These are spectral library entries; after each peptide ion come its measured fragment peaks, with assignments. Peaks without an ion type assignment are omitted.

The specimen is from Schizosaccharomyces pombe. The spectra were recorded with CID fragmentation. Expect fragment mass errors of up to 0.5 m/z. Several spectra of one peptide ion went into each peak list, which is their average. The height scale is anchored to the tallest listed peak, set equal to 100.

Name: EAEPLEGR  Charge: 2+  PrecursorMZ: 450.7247
175.3	4% [y1]
183.2	3% [b2-H2O]
232.1	32% [y2]
286.2	21% [y5 2+]
312.2	7% [b3-H2O]
361.3	6% [y3]
441.4	100% [prec-H2O 2+]
522.2	6% [b5-H2O]
571.3	28% [y5]
572.4	2% [y5 isotope]
651.3	18% [b6-H2O]
Certainty: 99%